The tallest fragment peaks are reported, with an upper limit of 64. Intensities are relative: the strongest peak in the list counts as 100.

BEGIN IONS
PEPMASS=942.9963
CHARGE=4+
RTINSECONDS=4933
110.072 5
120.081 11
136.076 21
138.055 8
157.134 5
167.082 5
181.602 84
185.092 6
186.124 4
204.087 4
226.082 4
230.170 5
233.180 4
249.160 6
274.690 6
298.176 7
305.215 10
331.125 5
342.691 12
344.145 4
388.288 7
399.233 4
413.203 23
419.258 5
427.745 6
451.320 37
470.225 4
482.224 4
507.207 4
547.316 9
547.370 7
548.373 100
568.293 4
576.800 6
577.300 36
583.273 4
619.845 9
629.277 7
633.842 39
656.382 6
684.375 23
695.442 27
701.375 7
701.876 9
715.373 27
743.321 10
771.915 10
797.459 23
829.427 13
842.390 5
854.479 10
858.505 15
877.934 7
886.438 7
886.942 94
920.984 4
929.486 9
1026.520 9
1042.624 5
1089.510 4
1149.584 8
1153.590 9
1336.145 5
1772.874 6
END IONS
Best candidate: [TMTpro]-NQHLGPSDIYLDDLPSLDSENVALYFPK[TMTpro] [99%]
PTMs: a TMTpro tag on the N-terminus and a TMTpro tag on K28; Error: +0.5 ppm; Intensity explained: 74%; Cleavages seen: 17 of 27; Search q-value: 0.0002; Protein match: Phosphatidate phosphatase LPIN3 (Lpin3, Q99PI4); Protein positions: 370-397; Neutral mass: 3767.956 Da
Matched peaks: {"110.072": "imm H", "120.081": "imm F", "136.076": "imm Y", "167.082": "int. PS-H2O", "185.092": "int. PS", "274.690": "y2++", "298.176": "int. LPS", "305.215": "whole tag", "331.125": "int. SEN", "342.691": "b3++", "344.145": "int. LDD", "399.233": "b4++", "413.203": "int. PSDI", "419.258": "b1", "427.745": "b5++", "451.320": "y1", "507.207": "int. YLDD", "547.316": "b2", "548.373": "y2", "568.293": "b8-H2O++", "577.300": "b8++", "629.277": "int. PSLDSE", "633.842": "b9++", "656.382": "a3", "684.375": "b3", "695.442": "y3", "715.373": "b10++", "771.915": "b11++", "797.459": "b4", "829.427": "b12++", "854.479": "b5", "858.505": "y4", "877.934": "b13-H2O++", "886.942": "b13++", "1026.520": "b16-H2O++", "1042.624": "y6", "1149.584": "b18++", "1153.590": "b8", "1772.874": "b13"}

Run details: The sample analysed here came from Mus musculus. The study develops a luminescence-based high-throughput assay for GLUT4 translocation and identifies a small-molecule insulin sensitizer that acts through Unc119 proteins, independently of PPAR. Proteomics samples were TMTpro 16-plex labelled, pooled and fractionated, so each run holds a mix of conditions. Proteolysis: trypsin. Setup: Orbitrap Eclipse, HCD.